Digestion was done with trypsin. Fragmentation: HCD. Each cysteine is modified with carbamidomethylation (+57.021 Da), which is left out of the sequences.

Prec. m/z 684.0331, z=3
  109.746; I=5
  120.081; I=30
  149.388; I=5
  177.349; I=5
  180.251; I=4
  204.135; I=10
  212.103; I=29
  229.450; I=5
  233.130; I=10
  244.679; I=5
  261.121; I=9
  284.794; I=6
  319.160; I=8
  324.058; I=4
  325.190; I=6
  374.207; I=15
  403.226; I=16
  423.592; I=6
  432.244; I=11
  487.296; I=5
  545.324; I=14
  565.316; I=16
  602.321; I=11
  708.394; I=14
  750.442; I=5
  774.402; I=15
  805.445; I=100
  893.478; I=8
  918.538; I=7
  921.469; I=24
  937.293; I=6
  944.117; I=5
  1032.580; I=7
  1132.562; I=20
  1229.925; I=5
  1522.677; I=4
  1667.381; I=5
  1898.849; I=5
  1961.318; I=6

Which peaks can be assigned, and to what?
204.135	y2+
319.160	y3+
432.244	y4+
545.324	y5+
708.394	y6+
805.445	y7+
403.226	y7++
918.538	y8+
1032.580	y9+
565.316	y10++
774.402	b6+
921.469	b7+
1132.562	b9+
893.478	a7+
212.103	internal PN
233.130	internal PY-CO
261.121	internal PY
374.207	internal LPY
602.321	internal PYLLD
120.081	Imm-F

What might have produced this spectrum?
[Acetyl]-FKLDLDFPNLPYLLDGK
Confidence: near certain, 99%

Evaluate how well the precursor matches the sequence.
Calculated m/z 684.0347 implies an error of -2.3 ppm.

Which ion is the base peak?
Ion y7+ is the peak at m/z 805.445: the last 7 residues (PYLLDGK), charge 1+.

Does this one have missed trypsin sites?
The enzyme failed to cut after K2, giving a count of 1.